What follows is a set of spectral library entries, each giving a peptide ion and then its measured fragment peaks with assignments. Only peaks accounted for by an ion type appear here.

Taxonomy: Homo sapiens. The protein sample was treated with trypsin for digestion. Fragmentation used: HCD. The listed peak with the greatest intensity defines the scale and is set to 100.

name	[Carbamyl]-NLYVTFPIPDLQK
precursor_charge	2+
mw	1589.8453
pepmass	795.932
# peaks
x=147.113 y=6 <y1>
x=158.056 y=39 <b1>
x=173.128 y=4 <int(VT-CO)>
x=183.113 y=4 <int(VT-H2O)>
x=201.123 y=6 <int(VT)>
x=235.144 y=4 <int(YV-CO)>
x=242.148 y=7 <int(LQ)>
x=243.145 y=7 <a2>
x=258.142 y=5 <y2-NH3>
x=263.140 y=4 <int(YV)>
x=271.139 y=98 <b2>
x=326.172 y=5 <int(IPD)>
x=346.175 y=8 <int(TFP)>
x=417.174 y=5 <b3-NH3>
x=434.204 y=65 <b3>
x=533.276 y=6 <b4>
x=600.334 y=100 <y5>
x=616.309 y=22 <b5-H2O>
x=810.472 y=86 <y7>
x=957.539 y=28 <y8>
x=1058.587 y=45 <y9>
x=1157.655 y=28 <y10>
$$$$
How sure: 99%